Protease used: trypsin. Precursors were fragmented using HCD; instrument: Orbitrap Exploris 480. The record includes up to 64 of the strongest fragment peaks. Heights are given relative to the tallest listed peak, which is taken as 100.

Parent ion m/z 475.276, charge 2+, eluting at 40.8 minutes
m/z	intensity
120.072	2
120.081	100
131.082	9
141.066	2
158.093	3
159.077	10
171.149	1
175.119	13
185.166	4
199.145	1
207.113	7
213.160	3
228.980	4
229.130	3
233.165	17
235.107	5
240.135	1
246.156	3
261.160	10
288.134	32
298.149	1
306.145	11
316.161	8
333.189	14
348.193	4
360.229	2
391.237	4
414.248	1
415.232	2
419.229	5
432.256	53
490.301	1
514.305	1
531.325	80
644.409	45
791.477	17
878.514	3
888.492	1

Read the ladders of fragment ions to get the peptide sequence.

Converting the precursor at m/z 475.276 (2+) to neutral mass gives 948.537 Da.

We read the y series from the C-terminus, starting from water plus a proton (19.018):
y1 175.119: +156.101 = R
y2 246.156: +71.037 = A
y3 333.189: +87.033 = S
y4 432.256: +99.067 = V
y5 531.325: +99.069 = V
y6 644.409: +113.084 = L/I
y7 791.477: +147.068 = F
y8 878.514: +87.037 = S
From the last y ion up to MH+: 71.03 = A

b series read N-terminus first; origin at a proton (1.007):
b2 159.077: +158.070 = a mass that would fit A + S, or G + T
b3 306.145: +147.068 = F
b4 419.229: +113.084 = L/I

The matched peptide is ASFLVVSAR, calculated mass 948.539 Da. The ladders do not distinguish L from I.

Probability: 99%
Assignments: 175.119 is y1 | 246.156 is y2 | 333.189 is y3 | 432.256 is y4 | 531.325 is y5 | 644.409 is y6 | 791.477 is y7 | 878.514 is y8 | 159.077 is b2 | 306.145 is b3 | 419.229 is b4 | 158.093 is y1-NH3 | 229.130 is y2-NH3 | 316.161 is y3-NH3 | 414.248 is y4-H2O | 415.232 is y4-NH3 | 141.066 is b2-H2O | 288.134 is b3-H2O | 131.082 is a2 | 391.237 is a4 | 171.149 is internal VV-CO | 185.166 is internal LV-CO | 199.145 is internal VV | 207.113 is internal SF-CO | 213.160 is internal LV | 233.165 is internal FL-CO | 235.107 is internal SF | 261.160 is internal FL | 348.193 is internal SFL | 360.229 is internal FLV | 120.081 is Imm-F